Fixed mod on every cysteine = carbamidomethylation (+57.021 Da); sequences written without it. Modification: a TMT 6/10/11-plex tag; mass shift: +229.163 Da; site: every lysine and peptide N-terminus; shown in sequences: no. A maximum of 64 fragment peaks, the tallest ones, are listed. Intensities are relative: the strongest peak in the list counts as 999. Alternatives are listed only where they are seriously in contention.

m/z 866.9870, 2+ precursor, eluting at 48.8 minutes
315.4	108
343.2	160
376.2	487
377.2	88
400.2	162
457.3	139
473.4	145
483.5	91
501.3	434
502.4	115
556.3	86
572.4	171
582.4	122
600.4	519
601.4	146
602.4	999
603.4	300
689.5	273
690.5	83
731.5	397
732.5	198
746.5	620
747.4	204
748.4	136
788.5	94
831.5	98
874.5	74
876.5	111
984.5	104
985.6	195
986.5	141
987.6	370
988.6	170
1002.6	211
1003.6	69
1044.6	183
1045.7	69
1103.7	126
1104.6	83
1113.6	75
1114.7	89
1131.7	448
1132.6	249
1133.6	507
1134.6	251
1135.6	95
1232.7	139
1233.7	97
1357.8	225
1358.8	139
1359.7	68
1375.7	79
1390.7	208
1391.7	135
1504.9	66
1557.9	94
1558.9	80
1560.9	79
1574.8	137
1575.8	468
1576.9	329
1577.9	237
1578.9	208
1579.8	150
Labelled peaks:
ion	m/z
a1	315.4
b1	343.2
y1	376.2
y1+i	377.2
b2	400.2
a3	473.4
b3	501.3
b3+i	502.4
a4	572.4
b4-H2O	582.4
b4	600.4
b4+i	601.4
y3	602.4
y3+i	603.4
y4	689.5
y4+i	690.5
b5	731.5
b5+i	732.5
y5	746.5
y5+i	747.4
a6	831.5
y6	874.5
y7-NH3	985.6
y7-NH3+i	986.5
b7	987.6
b7+i	988.6
y7	1002.6
y7+i	1003.6
b8	1044.6
b8+i	1045.7
a9	1103.7
b9-H2O	1113.6
b9-NH3	1114.7
b9	1131.7
b9+i	1132.6
y8	1133.6
y8+i	1134.6
y9	1232.7
y9+i	1233.7
b11	1357.8
b11+i	1358.8
y11	1390.7
y11+i	1391.7
Proposed sequence: LGTVMQQGSPEK, probability 99%
Calculated monoisotopic mass: 1731.9595 Da | Explained intensity: 77% | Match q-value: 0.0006 | Measured neutral mass: 1731.959 Da

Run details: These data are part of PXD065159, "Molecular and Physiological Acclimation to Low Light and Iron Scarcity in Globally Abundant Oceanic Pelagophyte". The sample originates from Pelagomonas calceolata. Cell pellets lysed, proteins reduced, alkylated, trypsin digested, C18 desalted, TMT10plex labelled with pooled reference channels, five sets fractionated by high-pH C18 and analysed on an LTQ Orbitrap Velos. Digestion enzyme: trypsin. Recorded with CID fragmentation (instrument: LTQ Orbitrap Velos). Fragment tolerance: 0.5 m/z.